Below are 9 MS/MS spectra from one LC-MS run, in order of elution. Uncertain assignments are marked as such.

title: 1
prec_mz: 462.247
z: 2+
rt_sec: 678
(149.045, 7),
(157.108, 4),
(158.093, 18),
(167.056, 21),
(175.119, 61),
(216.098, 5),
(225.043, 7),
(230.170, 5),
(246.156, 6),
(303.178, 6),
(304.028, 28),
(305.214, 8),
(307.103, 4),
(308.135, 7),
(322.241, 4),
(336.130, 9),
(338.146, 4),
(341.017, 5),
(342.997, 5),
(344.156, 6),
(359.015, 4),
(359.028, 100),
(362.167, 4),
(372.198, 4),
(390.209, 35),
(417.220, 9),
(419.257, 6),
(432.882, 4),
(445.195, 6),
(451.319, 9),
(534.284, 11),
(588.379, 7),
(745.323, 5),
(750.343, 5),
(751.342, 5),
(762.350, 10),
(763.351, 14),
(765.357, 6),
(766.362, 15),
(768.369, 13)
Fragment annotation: no assignments
Proposed peptides: not identified

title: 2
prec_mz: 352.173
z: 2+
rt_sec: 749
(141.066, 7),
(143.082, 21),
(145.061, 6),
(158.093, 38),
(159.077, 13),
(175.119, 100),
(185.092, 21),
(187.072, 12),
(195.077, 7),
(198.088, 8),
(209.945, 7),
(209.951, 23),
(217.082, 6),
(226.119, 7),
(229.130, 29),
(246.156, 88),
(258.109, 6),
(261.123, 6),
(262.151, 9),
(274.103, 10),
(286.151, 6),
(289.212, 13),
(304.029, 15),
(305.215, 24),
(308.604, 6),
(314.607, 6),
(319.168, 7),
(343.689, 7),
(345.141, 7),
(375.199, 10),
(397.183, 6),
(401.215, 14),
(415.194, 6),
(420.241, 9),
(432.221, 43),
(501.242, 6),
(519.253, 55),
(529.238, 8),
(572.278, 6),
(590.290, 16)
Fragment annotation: 175.119 -> y(1), 246.156 -> y(2), 519.253 -> y(5), 432.221 -> y(4), 158.093 -> y(1)-NH3, 229.130 -> y(2)-NH3, 185.092 -> b(2), 590.290 -> y(6), 159.077 -> int AS, 187.072 -> int GE, 274.103 -> int SGE, 375.199 -> y(3), 141.066 -> int AS-H2O, 345.141 -> int ASGE, 572.278 -> y(6)-H2O, 501.242 -> y(5)-H2O, 415.194 -> y(4)-NH3, 258.109 -> int GEA, 145.061 -> int SG
Proposed peptides:
1. (+42.01)-AASGEAR: confident

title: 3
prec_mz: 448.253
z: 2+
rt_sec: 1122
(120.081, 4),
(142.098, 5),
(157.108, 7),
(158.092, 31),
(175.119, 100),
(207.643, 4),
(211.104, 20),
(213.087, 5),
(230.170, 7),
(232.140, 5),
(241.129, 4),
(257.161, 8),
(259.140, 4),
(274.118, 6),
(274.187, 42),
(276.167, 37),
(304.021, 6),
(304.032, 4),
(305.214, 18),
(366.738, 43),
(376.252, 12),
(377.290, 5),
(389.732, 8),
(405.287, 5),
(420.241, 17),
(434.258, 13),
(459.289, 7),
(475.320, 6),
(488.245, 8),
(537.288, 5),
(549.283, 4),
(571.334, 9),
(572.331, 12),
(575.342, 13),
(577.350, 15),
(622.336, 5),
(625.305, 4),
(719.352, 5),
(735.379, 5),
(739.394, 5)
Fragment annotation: no assignments
Proposed peptides: none found

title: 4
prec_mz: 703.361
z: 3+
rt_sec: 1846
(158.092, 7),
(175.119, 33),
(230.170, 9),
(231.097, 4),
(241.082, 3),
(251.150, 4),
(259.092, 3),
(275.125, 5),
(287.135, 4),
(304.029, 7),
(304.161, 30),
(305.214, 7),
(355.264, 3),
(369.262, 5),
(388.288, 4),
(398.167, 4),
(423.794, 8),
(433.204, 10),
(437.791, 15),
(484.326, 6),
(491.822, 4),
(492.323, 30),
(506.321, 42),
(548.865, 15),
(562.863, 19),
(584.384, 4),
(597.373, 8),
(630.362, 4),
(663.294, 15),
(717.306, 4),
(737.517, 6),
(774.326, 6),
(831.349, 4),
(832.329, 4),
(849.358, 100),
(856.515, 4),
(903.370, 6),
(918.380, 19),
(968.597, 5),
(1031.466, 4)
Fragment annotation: no assignments
Proposed peptides: no peptide assigned

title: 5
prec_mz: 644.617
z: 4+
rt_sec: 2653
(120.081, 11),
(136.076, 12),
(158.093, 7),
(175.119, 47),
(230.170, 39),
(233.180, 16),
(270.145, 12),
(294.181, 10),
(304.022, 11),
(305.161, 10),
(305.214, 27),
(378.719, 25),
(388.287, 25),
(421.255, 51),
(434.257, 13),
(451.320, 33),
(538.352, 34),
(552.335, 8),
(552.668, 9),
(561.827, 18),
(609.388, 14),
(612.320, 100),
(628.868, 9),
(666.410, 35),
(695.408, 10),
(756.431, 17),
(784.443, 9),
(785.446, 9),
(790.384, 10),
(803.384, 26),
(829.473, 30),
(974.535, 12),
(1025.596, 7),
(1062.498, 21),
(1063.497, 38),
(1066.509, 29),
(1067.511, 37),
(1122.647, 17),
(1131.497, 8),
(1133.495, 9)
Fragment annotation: no assignments
Proposed peptides: no confident match

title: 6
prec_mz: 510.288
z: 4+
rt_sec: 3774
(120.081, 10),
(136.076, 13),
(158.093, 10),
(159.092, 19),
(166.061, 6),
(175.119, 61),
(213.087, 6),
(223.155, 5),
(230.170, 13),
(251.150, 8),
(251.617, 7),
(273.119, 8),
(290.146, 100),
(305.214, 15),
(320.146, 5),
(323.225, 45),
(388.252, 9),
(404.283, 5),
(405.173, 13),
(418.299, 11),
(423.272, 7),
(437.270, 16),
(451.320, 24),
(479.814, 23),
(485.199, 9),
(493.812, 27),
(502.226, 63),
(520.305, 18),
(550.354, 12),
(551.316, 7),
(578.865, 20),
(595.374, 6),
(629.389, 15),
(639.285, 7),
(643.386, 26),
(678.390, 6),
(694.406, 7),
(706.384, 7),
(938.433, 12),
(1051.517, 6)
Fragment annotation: no assignments
Proposed peptides: unidentified

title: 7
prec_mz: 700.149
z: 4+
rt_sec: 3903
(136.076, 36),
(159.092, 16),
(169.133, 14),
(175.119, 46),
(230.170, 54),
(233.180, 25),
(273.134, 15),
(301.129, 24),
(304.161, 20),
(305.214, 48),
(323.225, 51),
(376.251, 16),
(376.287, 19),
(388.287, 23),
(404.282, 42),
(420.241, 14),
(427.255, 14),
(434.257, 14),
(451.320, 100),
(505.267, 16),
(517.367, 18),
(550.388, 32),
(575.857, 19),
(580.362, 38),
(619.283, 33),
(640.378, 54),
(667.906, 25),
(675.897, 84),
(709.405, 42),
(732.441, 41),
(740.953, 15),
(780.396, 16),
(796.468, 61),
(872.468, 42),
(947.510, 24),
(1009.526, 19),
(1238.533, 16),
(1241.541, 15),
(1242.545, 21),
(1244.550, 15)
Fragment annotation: no assignments
Proposed peptides: no confident match

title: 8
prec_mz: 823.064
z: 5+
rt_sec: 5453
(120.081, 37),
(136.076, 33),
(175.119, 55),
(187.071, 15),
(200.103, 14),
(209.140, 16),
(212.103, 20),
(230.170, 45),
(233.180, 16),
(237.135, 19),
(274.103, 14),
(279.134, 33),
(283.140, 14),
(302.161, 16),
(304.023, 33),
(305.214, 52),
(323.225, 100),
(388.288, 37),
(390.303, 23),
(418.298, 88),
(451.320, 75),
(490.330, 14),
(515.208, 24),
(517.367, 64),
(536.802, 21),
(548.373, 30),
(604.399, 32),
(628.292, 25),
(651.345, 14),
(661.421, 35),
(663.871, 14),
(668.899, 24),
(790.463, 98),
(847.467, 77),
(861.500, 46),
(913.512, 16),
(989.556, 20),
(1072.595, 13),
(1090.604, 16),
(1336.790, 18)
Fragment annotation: no assignments
Proposed peptides: unidentified

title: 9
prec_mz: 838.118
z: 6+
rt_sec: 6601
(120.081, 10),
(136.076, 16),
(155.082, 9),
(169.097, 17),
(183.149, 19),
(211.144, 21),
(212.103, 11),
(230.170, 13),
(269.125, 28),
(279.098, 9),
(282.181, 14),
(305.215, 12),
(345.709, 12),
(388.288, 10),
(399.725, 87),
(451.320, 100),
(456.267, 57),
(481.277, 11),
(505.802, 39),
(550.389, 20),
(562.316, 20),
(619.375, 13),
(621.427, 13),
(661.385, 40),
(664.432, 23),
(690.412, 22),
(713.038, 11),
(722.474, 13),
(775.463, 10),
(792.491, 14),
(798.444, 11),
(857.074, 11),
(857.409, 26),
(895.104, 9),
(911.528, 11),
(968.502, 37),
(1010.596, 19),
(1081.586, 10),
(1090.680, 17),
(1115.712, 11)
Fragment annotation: no assignments
Proposed peptides: none found

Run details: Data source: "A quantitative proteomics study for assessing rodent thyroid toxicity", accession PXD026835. Sample source (organism): Rattus norvegicus. Male Wistar rats were fed the direct thyroid toxicant propylthiouracil or the indirect toxicant phenytoin at two doses for 2 or 4 weeks, or 4 weeks plus 2 weeks recovery, with vehicle-diet controls, to study thyroid toxicity by multi-omics. Liver and thyroid proteomes were measured in TMTpro 16-plex mixes, each combining treatment groups, controls and a pooled reference. The runs here are the two fractions of one liver TMT mix. The sample: strain: Wistar (RjHan:WI), male; material: liver; fraction: 2. Cleaved with trypsin. Spectra were recorded on Q Exactive HF using HCD fragmentation.